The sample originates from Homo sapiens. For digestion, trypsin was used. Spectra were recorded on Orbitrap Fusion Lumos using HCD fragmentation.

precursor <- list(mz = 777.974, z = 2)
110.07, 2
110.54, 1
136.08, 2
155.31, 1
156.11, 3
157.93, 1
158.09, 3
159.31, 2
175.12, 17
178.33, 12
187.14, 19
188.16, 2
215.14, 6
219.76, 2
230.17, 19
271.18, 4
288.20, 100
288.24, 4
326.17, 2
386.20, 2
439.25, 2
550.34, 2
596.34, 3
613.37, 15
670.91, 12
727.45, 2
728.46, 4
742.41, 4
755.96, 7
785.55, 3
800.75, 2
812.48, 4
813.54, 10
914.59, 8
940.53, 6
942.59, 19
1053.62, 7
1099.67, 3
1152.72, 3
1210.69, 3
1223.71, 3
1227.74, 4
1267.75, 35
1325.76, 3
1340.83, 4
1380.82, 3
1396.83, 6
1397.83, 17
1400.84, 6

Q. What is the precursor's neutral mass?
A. The value is 1553.933 Da, the product of (m/z − 1.00728) and 2.

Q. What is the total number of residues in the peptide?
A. Residue count: 11.

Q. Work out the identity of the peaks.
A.
y1	175.12
y2	288.20
y5	613.37
y6	742.41
y7	1099.67
y7 2+	550.34
y8	1227.74
y9	1340.83
y9 2+	670.91
y10 2+	727.45
b2	215.14
b5	813.54
b6	942.59
b8	1152.72
b9	1267.75
b10	1380.82
y1-NH3	158.09
y2-NH3	271.18
y3-NH3	386.20
y5-NH3	596.34
y8-NH3	1210.69
b4-NH3	439.25
a2	187.14
a5	785.55
a6	914.59
internal-PID	326.17
internal-IQK(tmt)E	728.46
cleaved tag	230.17

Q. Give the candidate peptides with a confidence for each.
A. TIIQK(tmt)EPIDLR
Assignment confidence: very strong
Competing matches: none

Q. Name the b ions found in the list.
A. b2, b5, b6, b8, b9 and b10.

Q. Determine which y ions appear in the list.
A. y1, y2, y5, y6, y7, y8, y9 and y10.